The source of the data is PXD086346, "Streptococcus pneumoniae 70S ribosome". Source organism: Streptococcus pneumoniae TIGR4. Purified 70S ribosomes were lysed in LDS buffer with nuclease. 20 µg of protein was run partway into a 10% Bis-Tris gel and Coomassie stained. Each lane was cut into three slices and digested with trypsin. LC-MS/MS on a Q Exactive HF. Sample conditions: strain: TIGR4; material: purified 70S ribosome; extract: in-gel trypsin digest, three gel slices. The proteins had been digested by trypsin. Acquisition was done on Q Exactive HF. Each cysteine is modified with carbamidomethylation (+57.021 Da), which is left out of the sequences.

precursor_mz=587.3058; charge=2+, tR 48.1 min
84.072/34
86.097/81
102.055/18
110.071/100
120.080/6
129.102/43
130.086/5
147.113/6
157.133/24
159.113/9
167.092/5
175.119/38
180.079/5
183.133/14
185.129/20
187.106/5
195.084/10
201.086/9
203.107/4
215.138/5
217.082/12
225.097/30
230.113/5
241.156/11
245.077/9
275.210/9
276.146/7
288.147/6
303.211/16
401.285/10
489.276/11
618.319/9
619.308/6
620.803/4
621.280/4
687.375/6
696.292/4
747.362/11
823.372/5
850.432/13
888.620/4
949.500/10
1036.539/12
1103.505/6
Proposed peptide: HSVYGNDILR
Posterior probability: 99%
PTMs: none
Error: +2.7 ppm
Share of listed intensity explained: 47%
Bond coverage: 6 of 9
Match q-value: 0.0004
Protein match: GMP synthase [glutamine-hydrolyzing] (guaA, P64297)
Residues: 184-193
Organism: Streptococcus pneumoniae
Measured neutral mass: 1172.597 Da
Order taken from the database: G5-D7
What each peak is:
L/I immonium	86.097
H immonium	110.071
int(SV-CO)	159.113
y1	175.119
int(SV)	187.106
b2	225.097
y3	401.285
y6	687.375
y7	850.432
y8	949.500
y9	1036.539